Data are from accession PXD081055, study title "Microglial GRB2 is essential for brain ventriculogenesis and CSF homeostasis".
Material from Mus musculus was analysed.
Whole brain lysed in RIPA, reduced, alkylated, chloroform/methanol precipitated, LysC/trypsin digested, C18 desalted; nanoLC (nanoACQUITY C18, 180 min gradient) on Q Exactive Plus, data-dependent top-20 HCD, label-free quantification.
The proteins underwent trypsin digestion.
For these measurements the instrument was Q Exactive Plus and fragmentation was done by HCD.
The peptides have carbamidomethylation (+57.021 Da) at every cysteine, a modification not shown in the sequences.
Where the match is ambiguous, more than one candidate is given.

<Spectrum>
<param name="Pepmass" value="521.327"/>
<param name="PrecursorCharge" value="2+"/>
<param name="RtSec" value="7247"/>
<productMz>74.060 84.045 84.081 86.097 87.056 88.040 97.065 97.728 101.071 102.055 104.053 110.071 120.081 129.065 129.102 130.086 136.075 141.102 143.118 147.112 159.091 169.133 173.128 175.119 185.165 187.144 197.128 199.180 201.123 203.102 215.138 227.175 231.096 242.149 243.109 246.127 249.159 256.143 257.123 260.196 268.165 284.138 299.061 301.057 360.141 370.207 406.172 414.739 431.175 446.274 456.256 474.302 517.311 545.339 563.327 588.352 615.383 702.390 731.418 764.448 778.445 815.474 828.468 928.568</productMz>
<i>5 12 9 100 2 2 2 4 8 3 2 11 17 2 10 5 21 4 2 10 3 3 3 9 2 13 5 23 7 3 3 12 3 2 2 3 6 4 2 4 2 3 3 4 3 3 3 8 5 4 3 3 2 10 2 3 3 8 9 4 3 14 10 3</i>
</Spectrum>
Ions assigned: y1 +K 147.112, y2 +L 260.196, y3 +W 446.274, y4 +A 517.311, y5 +A 588.352, y6 +N 702.390, y7 +L 815.474, b2 +IL 227.175, y1-18 129.102, y1-17 130.086, b7-18 764.448, a2 199.180, int. NAA 257.123, int. LNAA 370.207, Imm-K-17 84.081, Imm-L/I 86.097, Imm-N 87.056, Imm-W 159.091
Top candidate: ILLNAAWLK
Est. probability: 99%
Modified residues: none | Share of listed intensity explained: 47% | Backbone bonds with an ion: 7 of 8 | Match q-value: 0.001 | Protein match: Puromycin-sensitive aminopeptidase (Npepps, Q11011) | Species: Mus musculus | Order taken from the database: none